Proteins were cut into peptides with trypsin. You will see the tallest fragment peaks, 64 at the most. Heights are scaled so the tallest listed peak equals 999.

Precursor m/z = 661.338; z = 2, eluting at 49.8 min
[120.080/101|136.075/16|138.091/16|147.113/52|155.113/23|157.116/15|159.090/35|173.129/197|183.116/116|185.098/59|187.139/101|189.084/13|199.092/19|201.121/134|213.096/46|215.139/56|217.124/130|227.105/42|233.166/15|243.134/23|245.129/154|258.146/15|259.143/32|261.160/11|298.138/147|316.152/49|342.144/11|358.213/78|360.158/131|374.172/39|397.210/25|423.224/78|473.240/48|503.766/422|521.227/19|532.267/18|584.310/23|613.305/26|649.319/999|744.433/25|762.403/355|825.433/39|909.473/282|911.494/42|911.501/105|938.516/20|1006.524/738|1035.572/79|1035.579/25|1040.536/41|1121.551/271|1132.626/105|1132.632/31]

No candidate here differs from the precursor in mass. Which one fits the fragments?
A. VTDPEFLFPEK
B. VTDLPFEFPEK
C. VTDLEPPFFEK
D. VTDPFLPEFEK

VTDPFLPEFEK, listed as D.

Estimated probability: 0.99
Labelled peaks:
120.080: imm F
147.113: y1
173.129: a2
183.116: b2-H2O
201.121: b2
227.105: internal PE
233.166: internal FL-CO
245.129: internal PF
258.146: y2-H2O
261.160: internal FL
298.138: b3-H2O
316.152: b3
358.213: internal PFL
360.158: internal DPF
374.172: internal PEF
423.224: y3
473.240: internal DPFL
503.766: y8(2+)
584.310: internal PFLPE
649.319: y5
762.403: y6
909.473: y7
1006.524: y8
1121.551: y9